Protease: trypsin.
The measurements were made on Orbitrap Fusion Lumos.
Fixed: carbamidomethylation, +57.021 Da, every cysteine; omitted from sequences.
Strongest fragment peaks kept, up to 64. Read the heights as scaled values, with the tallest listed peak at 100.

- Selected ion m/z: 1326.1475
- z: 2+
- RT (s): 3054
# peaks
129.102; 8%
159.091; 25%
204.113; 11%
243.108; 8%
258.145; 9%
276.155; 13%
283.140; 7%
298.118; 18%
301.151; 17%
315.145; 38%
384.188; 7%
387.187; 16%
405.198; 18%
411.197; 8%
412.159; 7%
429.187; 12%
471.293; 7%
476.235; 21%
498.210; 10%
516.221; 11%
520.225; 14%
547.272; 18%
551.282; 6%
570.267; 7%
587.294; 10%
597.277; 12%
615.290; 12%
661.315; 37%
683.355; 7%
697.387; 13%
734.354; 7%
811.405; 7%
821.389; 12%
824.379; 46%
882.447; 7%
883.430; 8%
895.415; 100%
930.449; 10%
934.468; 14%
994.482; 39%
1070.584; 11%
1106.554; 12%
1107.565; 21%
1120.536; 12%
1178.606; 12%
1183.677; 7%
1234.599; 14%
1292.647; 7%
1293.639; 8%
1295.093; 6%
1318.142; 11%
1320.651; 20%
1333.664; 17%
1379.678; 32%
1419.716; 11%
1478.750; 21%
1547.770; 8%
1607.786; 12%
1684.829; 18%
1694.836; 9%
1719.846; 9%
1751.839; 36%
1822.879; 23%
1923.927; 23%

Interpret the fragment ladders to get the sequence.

The uncharged mass of the precursor at m/z 1326.1475 (2+) is 2650.280 Da.

Beginning at water plus a proton (19.018), read the y ions from the C-terminus:
y2 276.155: +257.137 = tentatively E + K, or R + T, order unknown
y3 405.198: +129.043 = E
y4 476.235: +71.037 = A
y5 547.272: +71.037 = A
y6 661.315: +114.043 = N
y7 824.379: +163.064 = Y
y8 895.415: +71.036 = A
y9 994.482: +99.067 = V
y10 1107.565: +113.083 = L/I
y11 1178.606: +71.041 = A
y12 1292.647: +114.041 = N
y13 1379.678: +87.031 = S
y14 1478.750: +99.072 = V
y15 1607.786: +129.036 = E
y16 1694.836: +87.050 = S
y17 1751.839: +57.003 = G
y18 1822.879: +71.040 = A
y19 1923.927: +101.048 = T
Delta mass, final y ion to intact peptide (MH+): 727.36 = an unassigned stretch

b series, read from the N-terminus, starting from a proton (1.007):
b2 315.145: +314.138 = tentatively Q + W, order unknown
b3 429.187: +114.042 = N
b4 516.221: +87.034 = S
b5 615.290: +99.069 = V

Between the cleavages of b 615.290 and y 1923.927, by the precursor mass: 113.08 = L/I

That gives {314.138}NSVLTAGSEVSNALVAYNAAE{257.137}; these steps do not settle the rest. L = Leu or Ile.

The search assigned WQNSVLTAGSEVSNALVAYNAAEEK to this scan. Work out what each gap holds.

- WQ: calculated 314.138, observed 314.138
- EK: calculated 257.138, observed 257.137
Whole peptide: calculated 2650.287 Da, measured 2650.280.

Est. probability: 99%
Interpreted peaks: y2 = 276.155; y3 = 405.198; y4 = 476.235; y5 = 547.272; y6 = 661.315; y7 = 824.379; y8 = 895.415; y9 = 994.482; y10 = 1107.565; y11 = 1178.606; y12 = 1292.647; y13 = 1379.678; y14 = 1478.750; y15 = 1607.786; y16 = 1694.836; y17 = 1751.839; y18 = 1822.879; y19 = 1923.927; b2 = 315.145; b3 = 429.187; b4 = 516.221; b5 = 615.290; y1-18 = 129.102; y2-18 = 258.145; y3-18 = 387.187; b2-17 = 298.118; b3-17 = 412.159; b4-18 = 498.210; b5-18 = 597.277; b7-18 = 811.405; b8-18 = 882.447; b8-17 = 883.430; a5 = 587.294; internal QN = 243.108; internal NSV-18 = 283.140; internal NSV = 301.151; immonium W = 159.091